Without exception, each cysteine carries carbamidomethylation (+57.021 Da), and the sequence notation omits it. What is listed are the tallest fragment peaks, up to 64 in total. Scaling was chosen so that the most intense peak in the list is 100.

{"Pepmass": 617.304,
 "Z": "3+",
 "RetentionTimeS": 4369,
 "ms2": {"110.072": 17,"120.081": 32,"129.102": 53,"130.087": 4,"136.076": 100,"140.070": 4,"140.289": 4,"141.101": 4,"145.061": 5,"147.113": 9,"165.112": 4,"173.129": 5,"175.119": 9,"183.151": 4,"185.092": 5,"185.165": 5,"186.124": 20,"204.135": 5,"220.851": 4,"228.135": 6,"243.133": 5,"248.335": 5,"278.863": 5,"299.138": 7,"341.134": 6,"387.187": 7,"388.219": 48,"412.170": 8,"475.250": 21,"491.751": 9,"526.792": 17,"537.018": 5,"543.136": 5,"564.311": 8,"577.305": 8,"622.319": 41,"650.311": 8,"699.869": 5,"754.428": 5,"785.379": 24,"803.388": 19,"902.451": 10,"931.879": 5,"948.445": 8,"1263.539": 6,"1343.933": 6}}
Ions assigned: 120.081 [immonium F], 129.102 [y1-18], 130.087 [y1-17], 136.076 [immonium Y], 145.061 [b2], 147.113 [y1], 185.092 [internal-SP], 186.124 [y2-18], 204.135 [y2], 388.219 [y4], 475.250 [y5], 622.319 [y6], 785.379 [y7], 803.388 [b9], 902.451 [b10], 948.445 [y8]
Rank 1: SGLSAGKSDVYYFSPSGK
Confidence in the match: 0.99
Modifications: none
Elemental formula: C83H124N20O28
Intensity explained: 67%
Neutral mass: 1848.890 Da

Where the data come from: The specimen is from Homo sapiens. Recorded for this sample: material: peripheral blood mononuclear cells; treatment: inflammatory stimulation plus dexamethasone; extract: nuclear proteins; method: Q Exactive LC-MS/MS. Proteolysis: trypsin. The fragmentation method was HCD.